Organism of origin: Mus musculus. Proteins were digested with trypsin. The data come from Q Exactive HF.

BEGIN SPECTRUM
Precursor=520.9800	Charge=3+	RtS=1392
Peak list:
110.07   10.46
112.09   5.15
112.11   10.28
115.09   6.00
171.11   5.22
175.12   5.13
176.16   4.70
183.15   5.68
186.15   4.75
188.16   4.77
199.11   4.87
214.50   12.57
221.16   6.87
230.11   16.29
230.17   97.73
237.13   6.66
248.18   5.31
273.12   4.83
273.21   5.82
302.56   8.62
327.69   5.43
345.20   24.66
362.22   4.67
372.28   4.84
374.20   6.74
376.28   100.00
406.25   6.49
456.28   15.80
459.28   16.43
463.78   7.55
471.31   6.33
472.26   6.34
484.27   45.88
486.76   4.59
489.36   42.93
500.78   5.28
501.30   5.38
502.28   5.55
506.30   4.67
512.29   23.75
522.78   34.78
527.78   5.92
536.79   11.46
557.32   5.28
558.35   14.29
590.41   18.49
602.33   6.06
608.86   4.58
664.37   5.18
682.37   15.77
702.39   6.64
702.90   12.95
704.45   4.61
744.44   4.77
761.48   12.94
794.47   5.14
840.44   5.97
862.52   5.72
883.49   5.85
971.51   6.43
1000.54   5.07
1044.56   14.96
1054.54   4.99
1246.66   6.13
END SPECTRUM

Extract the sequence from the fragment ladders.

The precursor's neutral mass is 1559.918 Da, given m/z 520.9800 and charge 3+.

y ions: C-terminus first, starting mass water plus a proton (19.018):
y1 376.28: +357.26 = K(+229.16)
y2 489.36: +113.08 = L/I
y3 590.41: +101.05 = T
y4 704.45: +114.04 = N
y5 761.48: +57.03 = G
y6 862.52: +101.04 = T
How far from the last y ion to MH+? 698.41 = a stretch that the mass alone does not identify

b-ion series, N-terminus onward, starting at 1.007 (a proton):
b1 345.20: +344.19 = D with the terminal +229.16
b2 501.30: +156.10 = R
b? 971.51: +470.21 = a stretch that the mass alone does not identify
From the last b ion to the whole peptide (MH+ - H2O): 571.40 = a stretch that the mass alone does not identify

b 501.30 plus y 862.52 differs from the neutral mass plus two protons by 198.11 = a mass that would fit P + T

From these steps alone: [TMT6plex]-DR(198.11 Da)TGNTLK[TMT6plex]. I and L are not distinguished.

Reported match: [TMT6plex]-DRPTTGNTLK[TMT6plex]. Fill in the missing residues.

198.11: PT, 198.100 by calculation
Peptide mass: 1559.904 Da (calculated).

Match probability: 90%
Peak identities:
y_1	376.28
whole tag	230.17
b_2-NH3	484.27
y_2	489.36
b_1	345.20
y_3	590.41
b_4-NH3	682.37
y_5	761.48
b_8^2	536.79
b_7	971.51
b_6-NH3	840.44
b_8-H2O^2	527.78
y_6	862.52
b_2	501.30
int. PT-CO	171.11
imm. R-NH3	112.09
b_8-H2O	1054.54
int. PT	199.11
int. TGN	273.12
y_5-NH3	744.44
y_4	704.45
y_9^2	608.86